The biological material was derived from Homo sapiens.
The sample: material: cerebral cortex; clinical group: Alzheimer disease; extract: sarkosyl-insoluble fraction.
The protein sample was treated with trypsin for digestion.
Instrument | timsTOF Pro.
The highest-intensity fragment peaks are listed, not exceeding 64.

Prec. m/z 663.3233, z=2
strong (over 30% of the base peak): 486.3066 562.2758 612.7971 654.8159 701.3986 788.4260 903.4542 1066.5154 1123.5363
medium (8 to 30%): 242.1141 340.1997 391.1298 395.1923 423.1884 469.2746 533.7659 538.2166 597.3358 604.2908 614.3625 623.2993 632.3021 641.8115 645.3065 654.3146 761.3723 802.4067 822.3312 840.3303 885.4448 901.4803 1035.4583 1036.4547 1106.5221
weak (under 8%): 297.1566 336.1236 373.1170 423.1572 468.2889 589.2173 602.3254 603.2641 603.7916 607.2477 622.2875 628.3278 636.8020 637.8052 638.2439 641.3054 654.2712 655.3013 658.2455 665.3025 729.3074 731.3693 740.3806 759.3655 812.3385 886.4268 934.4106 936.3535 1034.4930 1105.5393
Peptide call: TTGYDSSQPNKK
Estimated confidence: firm, 99%
Competing matches: none
PTMs: none; Molecular formula: C55H88N16O22; Monoisotopic mass: 1324.6259 Da; Error: +4.6 ppm; Backbone bonds with an ion: 8 of 11; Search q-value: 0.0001; Taxon: Homo sapiens; Observed mass: 1324.632 Da; Termini: one end was not made by the enzyme
Fragment assignments:
y10: 1123.54
y4: 486.31
y8: 903.45
y7: 788.43
y10^2: 562.28
parent-NH3^2: 654.82
y6: 701.40
y11^2: 612.80
y9: 1066.52
b5: 538.22
y4-NH3: 469.27
y5-NH3: 597.34
y9^2: 533.77
parent-H2O^2: 654.31
PNK internal: 340.20
y11-NH3^2: 604.29
b8: 840.33
a4: 395.19
b8-H2O: 822.33
b4: 423.19
y5: 614.36
y8-H2O: 885.44
y10-NH3: 1106.52
b3-H2O: 242.11
y10-H2O: 1105.54
y8-NH3: 886.43
a8: 812.34
y11-H2O^2: 603.79